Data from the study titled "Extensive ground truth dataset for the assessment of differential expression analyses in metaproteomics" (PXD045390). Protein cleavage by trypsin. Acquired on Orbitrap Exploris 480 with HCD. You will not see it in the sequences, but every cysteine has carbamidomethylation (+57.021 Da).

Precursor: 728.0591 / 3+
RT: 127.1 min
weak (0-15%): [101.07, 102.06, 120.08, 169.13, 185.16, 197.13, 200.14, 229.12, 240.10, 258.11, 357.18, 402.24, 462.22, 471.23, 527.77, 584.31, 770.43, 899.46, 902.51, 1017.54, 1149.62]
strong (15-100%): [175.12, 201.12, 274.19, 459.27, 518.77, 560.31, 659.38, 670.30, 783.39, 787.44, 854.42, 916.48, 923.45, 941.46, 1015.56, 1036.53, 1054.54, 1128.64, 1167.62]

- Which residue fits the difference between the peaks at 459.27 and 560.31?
  Measured gap 101.04 versus residue mass 101.05: a match to threonine (T).

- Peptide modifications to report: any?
  Nope.

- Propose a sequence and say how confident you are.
  #1 PVTGADEIASLLVEQVTGQVR	very strong, 99%

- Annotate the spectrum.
  * 101.07 = imm(Q)
* 102.06 = imm(E)
* 169.13 = a2
* 175.12 = y1
* 197.13 = b2
* 201.12 = internal VT
* 229.12 = internal VE
* 240.10 = internal EQ-H2O
* 258.11 = internal EQ
* 274.19 = y2
* 357.18 = internal VEQ
* 402.24 = y3
* 459.27 = y4
* 560.31 = y5
* 659.38 = y6
* 670.30 = b7
* 783.39 = b8
* 787.44 = y7
* 854.42 = b9
* 899.46 = y8-NH3
* 916.48 = y8
* 923.45 = b10-H2O
* 941.46 = b10
* 1015.56 = y9
* 1036.53 = b11-H2O
* 1054.54 = b11
* 1128.64 = y10
* 1149.62 = b12-H2O
* 1167.62 = b12

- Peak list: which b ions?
  b2, b7, b8, b9, b10, b11 and b12.